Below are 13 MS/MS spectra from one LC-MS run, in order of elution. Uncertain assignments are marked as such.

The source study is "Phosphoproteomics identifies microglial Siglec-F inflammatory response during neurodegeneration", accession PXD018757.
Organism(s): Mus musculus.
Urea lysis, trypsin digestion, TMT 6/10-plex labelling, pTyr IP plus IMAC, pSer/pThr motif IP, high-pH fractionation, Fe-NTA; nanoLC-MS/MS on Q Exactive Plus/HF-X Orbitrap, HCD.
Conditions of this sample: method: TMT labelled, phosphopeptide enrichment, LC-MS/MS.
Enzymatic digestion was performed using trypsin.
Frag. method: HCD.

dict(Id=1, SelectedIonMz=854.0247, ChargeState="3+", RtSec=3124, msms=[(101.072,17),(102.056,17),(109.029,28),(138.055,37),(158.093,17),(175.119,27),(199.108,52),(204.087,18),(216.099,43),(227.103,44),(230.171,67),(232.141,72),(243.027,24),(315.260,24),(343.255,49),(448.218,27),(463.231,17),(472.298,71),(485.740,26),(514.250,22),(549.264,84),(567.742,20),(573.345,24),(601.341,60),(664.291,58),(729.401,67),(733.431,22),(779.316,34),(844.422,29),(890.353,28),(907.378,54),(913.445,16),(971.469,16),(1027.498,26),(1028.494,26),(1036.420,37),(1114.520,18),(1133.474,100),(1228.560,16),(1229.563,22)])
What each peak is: y(1) +R (175.119); y(2) +G (232.141); y(4) +SE (448.218); y(5) +T (549.264); y(6) +D (664.291); y(7) +D (779.316); y(8) +Q (907.378); y(9) +E (1036.420); y(10) +P (1133.474); b(1) +[TMT6plex]-L (343.255); b(2) +E (472.298); b(3) +E (601.341); b(4) +Q (729.401); b(5) +D (844.422); y(1)-NH3 (158.093); y(4)-NH3^2 (216.099); y(8)-NH3 (890.353); b(6)-H3PO4 (913.445); b(8)-H3PO4 (1027.498); b(9)-H3PO4 (1114.520); b(10)-H3PO4 (1228.560); a(1) (315.260); a(3) (573.345); int TP (199.108); int PE (227.103); immonium Q (101.072); immonium E (102.056); tag ion (230.171); b(8)-H3PO4 13C (1028.494); b(10)-H3PO4 13C (1229.563)
Interpretation: [TMT6plex]-LEEQDS[Phospho]GGSNTPEQDDTSEGR, probability 0.98
Modified residues: a TMT 6/10/11-plex tag on the N-terminus and phosphorylation on S6; Precursor error: +2.9 ppm; Share of listed intensity explained: 84%; Source protein: Microtubule-associated serine/threonine-protein kinase 1 (Mast1, Q9R1L5); Taxon: Mus musculus

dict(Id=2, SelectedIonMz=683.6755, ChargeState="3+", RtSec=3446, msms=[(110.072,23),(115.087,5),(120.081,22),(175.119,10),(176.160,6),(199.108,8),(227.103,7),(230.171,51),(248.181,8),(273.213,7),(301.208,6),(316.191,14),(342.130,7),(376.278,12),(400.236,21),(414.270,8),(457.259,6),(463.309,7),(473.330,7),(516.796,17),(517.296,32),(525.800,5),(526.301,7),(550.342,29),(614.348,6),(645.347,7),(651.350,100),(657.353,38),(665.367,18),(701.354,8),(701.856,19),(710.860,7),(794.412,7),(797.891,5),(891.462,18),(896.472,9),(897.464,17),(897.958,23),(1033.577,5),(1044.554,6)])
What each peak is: y(1) +K[TMT6plex] (376.278); y(2) +S (463.309); y(3) +S (550.342); y(4) +D (665.367); y(5) +E (794.412); y(6) +P (891.462); b(1) +[TMT6plex]-A (301.208); b(4)^2 +SSR (316.191); b(3)-H2O (457.259); b(4)-NH3 (614.348); b(6)-H3PO4^2 (400.236); b(12)-H3PO4^2 (701.354); a(1) (273.213); int PED (342.130); immonium F (120.081); tag ion (230.171)
Interpretation: [TMT6plex]-ASSRVS[Phospho]GGFPEDSSK[TMT6plex], probability 0.99
Modified residues: a TMT 6/10/11-plex tag on the N-terminus, phosphorylation on S6 and a TMT 6/10/11-plex tag on K15; Precursor error: +3.2 ppm; Share of listed intensity explained: 39%; Source protein: Syntaxin-7 (Stx7, O70439); Taxon: Mus musculus

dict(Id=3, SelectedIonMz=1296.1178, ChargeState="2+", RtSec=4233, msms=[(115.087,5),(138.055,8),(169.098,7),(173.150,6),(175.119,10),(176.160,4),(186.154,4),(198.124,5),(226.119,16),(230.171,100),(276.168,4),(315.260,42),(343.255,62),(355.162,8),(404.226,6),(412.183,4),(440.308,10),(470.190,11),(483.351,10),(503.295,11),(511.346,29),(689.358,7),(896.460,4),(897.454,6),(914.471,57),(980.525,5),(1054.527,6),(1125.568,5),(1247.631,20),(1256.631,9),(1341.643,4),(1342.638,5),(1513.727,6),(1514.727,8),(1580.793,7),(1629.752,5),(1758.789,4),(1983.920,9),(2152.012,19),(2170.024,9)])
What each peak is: y(1) +R (175.119); y(2) +T (276.168); y(3) +Q (404.226); y(4) +V (503.295); y(6) +GE (689.358); y(8) +PQ (914.471); b(1) +[TMT6plex]-L (343.255); b(2) +P (440.308); b(3) +A (511.346); b(7) (980.525); y(8)-H2O (896.460); y(10)-H3PO4 (1054.527); y(11)-H3PO4 (1125.568); y(13)-H3PO4 (1341.643); y(15)-H3PO4 (1513.727); a(1) (315.260); a(3) (483.351); int PA (169.098); int PQ-CO (198.124); int PQ (226.119); int PQE (355.162); int PQGE (412.183); int PQED (470.190); tag ion (230.171); y(13)-H3PO4 13C (1342.638); y(15)-H3PO4 13C (1514.727)
Interpretation: [TMT6plex]-LPAPQEDTASEAGT[Phospho]PQGEVQTR, probability 0.98
Modified residues: a TMT 6/10/11-plex tag on the N-terminus and phosphorylation on T14; Precursor error: +3.7 ppm; Share of listed intensity explained: 79%; Source protein: RNA-binding protein Raly (Raly, Q64012); Taxon: Mus musculus

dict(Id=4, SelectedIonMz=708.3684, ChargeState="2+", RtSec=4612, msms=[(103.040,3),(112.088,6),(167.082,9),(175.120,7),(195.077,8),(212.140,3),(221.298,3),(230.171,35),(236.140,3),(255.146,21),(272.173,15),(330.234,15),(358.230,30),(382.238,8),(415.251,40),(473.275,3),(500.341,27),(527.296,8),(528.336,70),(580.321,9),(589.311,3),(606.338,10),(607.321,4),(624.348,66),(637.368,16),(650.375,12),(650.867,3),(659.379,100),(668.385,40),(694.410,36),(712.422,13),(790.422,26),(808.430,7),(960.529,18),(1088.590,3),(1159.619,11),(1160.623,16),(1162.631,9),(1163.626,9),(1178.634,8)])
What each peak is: y(1) +R (175.120); y(2) +P (272.173); y(5) +PGT (527.296); y(6) +P (624.348); b(1) +[TMT6plex]-Q (358.230); b(2) +G (415.251); b(3) +L (528.336); y(2)-NH3 (255.146); y(6)-H2O (606.338); y(6)-NH3 (607.321); y(8)-H3PO4 (790.422); y(10)-H3PO4 (960.529); b(5)-H3PO4 (694.410); a(1) (330.234); a(3) (500.341); precursor-H3PO4^2 (659.379); immonium R-NH3 (112.088); tag ion (230.171)
Interpretation: [TMT6plex]-QGLPS[Phospho]PPGTPR, probability 0.99
Modified residues: a TMT 6/10/11-plex tag on the N-terminus and phosphorylation on S5; Precursor error: +3.5 ppm; Share of listed intensity explained: 73%; Source protein: Palmitoyltransferase ZDHHC8 (Zdhhc8, Q5Y5T5); Taxon: Mus musculus

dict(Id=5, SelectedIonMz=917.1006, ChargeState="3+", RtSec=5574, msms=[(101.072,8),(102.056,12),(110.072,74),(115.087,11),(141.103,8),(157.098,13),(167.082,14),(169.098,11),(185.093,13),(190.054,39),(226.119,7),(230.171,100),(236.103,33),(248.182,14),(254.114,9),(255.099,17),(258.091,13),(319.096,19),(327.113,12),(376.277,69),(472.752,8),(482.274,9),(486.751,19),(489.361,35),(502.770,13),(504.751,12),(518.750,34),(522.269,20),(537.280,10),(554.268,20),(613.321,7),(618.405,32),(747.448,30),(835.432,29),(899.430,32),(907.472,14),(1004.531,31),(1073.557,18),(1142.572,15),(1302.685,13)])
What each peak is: y(1) +K[TMT6plex] (376.277); y(2) +I (489.361); y(3) +E (618.405); y(4) +E (747.448); y(5) +C[Carbamidomethyl] (907.472); y(6) +P (1004.531); y(6)^2 (502.770); b(1) +[Acetyl]-M[Oxidation] (190.054); b(2) +E (319.096); b(7) (899.430); b(8)^2 +H (518.750); b(9)^2 +A (554.268); y(7)-H3PO4 (1073.557); y(7)-H3PO4^2 (537.280); b(2)-CH4SO (255.099); b(7)-CH4SO (835.432); int SP-CO (157.098); int SP-H2O (167.082); int SP (185.093); int PC[Carbamidomethyl] (258.091); int EVPR (482.274); immonium E (102.056); immonium H (110.072); tag ion (230.171)
Interpretation: [Acetyl]-M[Oxidation]EVPRLDHALSSPSS[Phospho]PC[Carbamidomethyl]EEIK[TMT6plex], probability 0.80 or [Acetyl]-M[Oxidation]EVPRLDHALSS[Phospho]PSSPC[Carbamidomethyl]EEIK[TMT6plex], probability 0.15
The site of the modification is ambiguous.
Source protein: Phytanoyl-CoA hydroxylase-interacting protein-like (Phyhipl, Q8BGT8); Taxon: Mus musculus

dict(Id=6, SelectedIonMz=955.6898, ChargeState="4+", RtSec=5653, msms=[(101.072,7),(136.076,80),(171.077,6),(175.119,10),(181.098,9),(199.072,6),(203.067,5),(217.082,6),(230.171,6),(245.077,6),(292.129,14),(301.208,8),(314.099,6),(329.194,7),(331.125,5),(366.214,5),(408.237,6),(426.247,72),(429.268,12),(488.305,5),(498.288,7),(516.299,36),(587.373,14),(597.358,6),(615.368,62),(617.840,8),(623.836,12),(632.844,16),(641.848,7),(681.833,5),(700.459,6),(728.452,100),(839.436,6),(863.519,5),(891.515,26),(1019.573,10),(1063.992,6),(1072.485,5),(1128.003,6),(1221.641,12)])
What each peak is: y(1) +R (175.119); y(3) +PG (329.194); y(4) +P (426.247); y(13)^2 (681.833); b(1) +[TMT6plex]-A (301.208); b(2) +Q (429.268); b(3) +S (516.299); b(4) +V (615.368); b(5) +L (728.452); b(6) +Y (891.515); b(7) +Q (1019.573); b(9) +SD (1221.641); y(4)-H2O (408.237); y(13)-H3PO4^2 (632.844); y(21)-H3PO4^2 (1072.485); b(3)-H2O (498.288); b(4)-H2O (597.358); a(3) (488.305); a(4) (587.373); a(5) (700.459); a(6) (863.519); int ES-H2O (199.072); int SD (203.067); int ES (217.082); int DE (245.077); int YQ (292.129); int QSD (331.125); immonium Q (101.072); immonium Y (136.076); tag ion (230.171)
Interpretation: [TMT6plex]-AQSVLYQSDLDESESC[Carbamidomethyl]TAEDGATSRPLSS[Phospho]PPGR, probability 0.65 or [TMT6plex]-AQSVLYQSDLDESESC[Carbamidomethyl]TAEDGATSRPLS[Phospho]SPPGR, probability 0.10 or [TMT6plex]-AQSVLYQSDLDESESC[Carbamidomethyl]TAEDGATS[Phospho]RPLSSPPGR, probability 0.05
The site of the modification is ambiguous.
Source protein: Adhesion G protein-coupled receptor L1 (Adgrl1, Q80TR1); Taxon: Mus musculus

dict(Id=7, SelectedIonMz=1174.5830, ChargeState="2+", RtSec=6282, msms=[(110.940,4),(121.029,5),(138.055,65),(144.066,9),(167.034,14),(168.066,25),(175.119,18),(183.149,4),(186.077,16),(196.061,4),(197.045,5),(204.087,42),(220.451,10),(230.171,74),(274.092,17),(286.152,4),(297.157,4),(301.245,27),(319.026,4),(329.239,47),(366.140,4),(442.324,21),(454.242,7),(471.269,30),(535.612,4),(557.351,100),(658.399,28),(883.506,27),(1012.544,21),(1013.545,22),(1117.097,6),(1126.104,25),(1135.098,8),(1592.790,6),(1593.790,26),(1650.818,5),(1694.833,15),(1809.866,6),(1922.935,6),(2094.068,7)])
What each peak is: y(1) +R (175.119); y(4) +PAQ (471.269); y(8) (883.506); y(9) +E (1012.544); b(1) +[TMT6plex]-V (329.239); b(2) +L (442.324); b(3) +D (557.351); b(4) +T (658.399); y(2)-NH3 (286.152); y(4)-NH3 (454.242); y(15)-H3PO4 (1592.790); a(1) (301.245); int PAQ (297.157); tag ion (230.171); y(9) 13C (1013.545)
Interpretation: [TMT6plex]-VLDTPLS[Phospho]EGDEPTTLPAQR, probability 0.90
Modified residues: a TMT 6/10/11-plex tag on the N-terminus and phosphorylation on S7; Precursor error: +0.1 ppm; Share of listed intensity explained: 56%; Source protein: Spectrin beta chain (Sptb, Q3UGX2); Taxon: Mus musculus

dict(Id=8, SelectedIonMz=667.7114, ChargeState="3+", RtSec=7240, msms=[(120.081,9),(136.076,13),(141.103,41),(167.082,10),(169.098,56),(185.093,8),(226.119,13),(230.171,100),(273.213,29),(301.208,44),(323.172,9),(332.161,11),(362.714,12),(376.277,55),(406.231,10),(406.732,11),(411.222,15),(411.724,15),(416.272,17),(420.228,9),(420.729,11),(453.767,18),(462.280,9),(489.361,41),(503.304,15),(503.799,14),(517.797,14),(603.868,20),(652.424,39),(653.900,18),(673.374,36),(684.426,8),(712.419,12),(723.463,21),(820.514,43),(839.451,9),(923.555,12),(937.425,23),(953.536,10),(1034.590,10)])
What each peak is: y(1) +K[TMT6plex] (376.277); y(2) +L (489.361); y(3) +Y (652.424); y(4) +A (723.463); y(5) +P (820.514); b(2) +[TMT6plex]-SV (416.272); b(3) +S (503.304); b(5)-H3PO4 (673.374); b(7)-H2O (937.425); int PAY (332.161); immonium Y (136.076); tag ion (230.171)
Interpretation: [TMT6plex]-SVSTS[Phospho]PSILPAYLK[TMT6plex], probability 0.75 or [TMT6plex]-SVST[Phospho]SPSILPAYLK[TMT6plex], probability 0.25
The site of the modification is ambiguous.
Source protein: G protein-regulated inducer of neurite outgrowth 3 (Gprin3, Q8BWS5); Taxon: Mus musculus

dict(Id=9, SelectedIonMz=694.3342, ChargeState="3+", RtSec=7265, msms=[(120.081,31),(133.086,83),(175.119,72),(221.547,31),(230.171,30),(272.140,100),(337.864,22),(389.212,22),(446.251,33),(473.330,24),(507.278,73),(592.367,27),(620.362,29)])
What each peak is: y(1) +R (175.119); y(3) +VD (389.212); b(3) +[TMT6plex]-YGG (507.278); b(4) +I (620.362); y(2)-H2O (272.140); a(4) (592.367); immonium F (120.081); tag ion (230.171)
Interpretation: [TMT6plex]-YGGITSFENT[Phospho]AIEVDR, probability 0.35 or [TMT6plex]-YGGITS[Phospho]FENTAIEVDR, probability 0.30 or [TMT6plex]-YGGIT[Phospho]SFENTAIEVDR, probability 0.25
The site of the modification is ambiguous.
Source protein: Sodium-dependent proline transporter (Slc6a7, Q6PGE7); Taxon: Mus musculus

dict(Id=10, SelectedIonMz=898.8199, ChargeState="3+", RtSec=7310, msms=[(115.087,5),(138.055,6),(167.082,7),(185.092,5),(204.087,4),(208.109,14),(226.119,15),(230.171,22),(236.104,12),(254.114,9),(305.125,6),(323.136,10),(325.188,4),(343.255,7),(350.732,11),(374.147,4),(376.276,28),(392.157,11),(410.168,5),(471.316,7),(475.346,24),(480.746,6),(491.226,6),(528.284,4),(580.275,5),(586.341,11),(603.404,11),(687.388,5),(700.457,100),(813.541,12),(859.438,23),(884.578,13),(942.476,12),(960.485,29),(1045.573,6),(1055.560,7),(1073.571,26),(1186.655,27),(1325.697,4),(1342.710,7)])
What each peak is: y(1) +K[TMT6plex] (376.276); y(2) +V (475.346); y(3) +Q (603.404); y(4) +P (700.457); y(4)^2 (350.732); y(5) +L (813.541); y(6) +A (884.578); b(1) +[TMT6plex]-I (343.255); b(2) +Q (471.316); b(3) +D (586.341); b(4) +T (687.388); b(6) +GD (859.438); b(7) +T (960.485); b(8) +I (1073.571); b(9) +L (1186.655); b(7)-H2O (942.476); b(8)-H2O (1055.560); b(11)-H3PO4 (1342.710); a(8) (1045.573); int PS-H2O (167.082); int PS (185.092); int PQ (226.119); int PQV (325.188); tag ion (230.171)
Interpretation: [TMT6plex]-IQDTGDTILSS[Phospho]PSSVALPQVK[TMT6plex], probability 0.70 or [TMT6plex]-IQDTGDTILS[Phospho]SPSSVALPQVK[TMT6plex], probability 0.10 or [TMT6plex]-IQDTGDTILSSPS[Phospho]SVALPQVK[TMT6plex], probability 0.10 or [TMT6plex]-IQDTGDTILSSPSS[Phospho]VALPQVK[TMT6plex], probability 0.05
The site of the modification is ambiguous.
Source protein: Glucocorticoid receptor (Nr3c1, P06537); Taxon: Mus musculus

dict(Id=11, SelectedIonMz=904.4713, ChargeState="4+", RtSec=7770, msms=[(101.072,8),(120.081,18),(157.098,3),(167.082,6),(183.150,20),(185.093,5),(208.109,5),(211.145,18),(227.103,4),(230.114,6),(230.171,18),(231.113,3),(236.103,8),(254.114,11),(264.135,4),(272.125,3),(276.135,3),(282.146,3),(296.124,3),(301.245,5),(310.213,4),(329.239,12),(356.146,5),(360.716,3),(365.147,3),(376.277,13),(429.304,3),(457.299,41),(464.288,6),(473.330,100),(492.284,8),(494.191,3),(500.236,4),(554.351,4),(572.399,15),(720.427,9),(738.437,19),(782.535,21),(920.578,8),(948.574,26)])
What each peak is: y(1) +K[TMT6plex] (376.277); y(2) +P (473.330); y(3) +V (572.399); y(5) +PI (782.535); b(1) +[TMT6plex]-V (329.239); b(2) +Q (457.299); b(3) +P (554.351); b(5) +PS (738.437); b(7) +PL (948.574); b(5)-H2O (720.427); a(1) (301.245); a(2) (429.304); a(7) (920.578); int PS-CO (157.098); int PS-H2O (167.082); int PL-CO (183.150); int PS (185.093); int PL (211.145); int PE (227.103); int TQ (230.114); int PSS-H2O (254.114); int PPS-H2O (264.135); int PSS (272.125); int QF (276.135); int PPS (282.146); int PIV (310.213); int PEE (356.146); int PPSPL (492.284); int PSSID (500.236); immonium Q (101.072); immonium F (120.081); tag ion (230.171)
Interpretation: [TMT6plex]-VQPPSPLPSSIDSNSS[Phospho]PEEATQFQPIVPK[TMT6plex], probability 0.40 or [TMT6plex]-VQPPSPLPS[Phospho]SIDSNSSPEEATQFQPIVPK[TMT6plex], probability 0.10 or [TMT6plex]-VQPPSPLPSS[Phospho]IDSNSSPEEATQFQPIVPK[TMT6plex], probability 0.10 or [TMT6plex]-VQPPSPLPSSIDSNS[Phospho]SPEEATQFQPIVPK[TMT6plex], probability 0.10
The site of the modification is ambiguous.

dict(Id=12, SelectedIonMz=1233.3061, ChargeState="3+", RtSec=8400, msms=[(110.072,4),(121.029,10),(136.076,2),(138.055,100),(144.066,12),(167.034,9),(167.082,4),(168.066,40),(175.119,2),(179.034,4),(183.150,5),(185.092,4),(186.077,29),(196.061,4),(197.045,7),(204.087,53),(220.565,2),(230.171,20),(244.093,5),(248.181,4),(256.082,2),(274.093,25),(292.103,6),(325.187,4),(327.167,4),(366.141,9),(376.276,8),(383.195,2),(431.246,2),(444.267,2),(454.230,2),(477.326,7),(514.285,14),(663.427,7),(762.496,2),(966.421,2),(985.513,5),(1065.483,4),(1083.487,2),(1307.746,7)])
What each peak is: y(1) +K[TMT6plex] (376.276); y(2) +T (477.326); y(4) +SV (663.427); y(5) +V (762.496); y(10) (1307.746); b(2) +[TMT6plex]-SN (431.246); b(8) (1083.487); b(3)-H3PO4 (514.285); b(7)-H2O (966.421); b(8)-H3PO4 (985.513); b(8)-H2O (1065.483); immonium Y (136.076); tag ion (230.171)
Interpretation: [TMT6plex]-SNT[Phospho]PTSSVPSAAVTPLNESLQPLGDYVSVTK[TMT6plex], probability 0.80 or [TMT6plex]-SNTPTS[Phospho]SVPSAAVTPLNESLQPLGDYVSVTK[TMT6plex], probability 0.05
The site of the modification is ambiguous.
Source protein: C-Jun-amino-terminal kinase-interacting protein 3 (Mapk8ip3, Q9ESN9); Taxon: Mus musculus

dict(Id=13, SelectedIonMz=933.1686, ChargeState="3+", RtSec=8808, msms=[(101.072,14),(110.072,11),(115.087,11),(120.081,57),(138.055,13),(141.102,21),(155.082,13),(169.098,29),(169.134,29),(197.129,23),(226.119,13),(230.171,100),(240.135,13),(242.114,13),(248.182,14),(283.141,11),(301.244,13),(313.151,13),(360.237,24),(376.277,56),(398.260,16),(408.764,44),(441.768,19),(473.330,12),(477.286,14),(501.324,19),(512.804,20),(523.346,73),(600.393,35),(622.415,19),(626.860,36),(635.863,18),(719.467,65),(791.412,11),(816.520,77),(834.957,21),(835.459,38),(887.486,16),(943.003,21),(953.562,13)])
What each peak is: y(1) +K[TMT6plex] (376.277); y(2) +F (523.346); y(3) +V (622.415); y(4) +P (719.467); y(4)^2 (360.237); y(5) +P (816.520); y(5)^2 (408.764); b(2)-H3PO4 (398.260); b(7)-H3PO4^2 (512.804); b(9)-H3PO4^2 (626.860); b(13)-H3PO4^2 (834.957); a(1) (301.244); int PV-CO (169.134); int PV (197.129); int QP (226.119); int SQP (313.151); immonium Q (101.072); immonium F (120.081); tag ion (230.171); b(13)-H3PO4^2 13C (835.459)
Interpretation: [TMT6plex]-VS[Phospho]LERLDLDLTSDSQPPVFK[TMT6plex], probability 0.90
Modified residues: a TMT 6/10/11-plex tag on the N-terminus, phosphorylation on S2 and a TMT 6/10/11-plex tag on K20; Precursor error: +4.4 ppm; Share of listed intensity explained: 69%; Source protein: Transcription intermediary factor 1-beta (Trim28, Q62318); Taxon: Mus musculus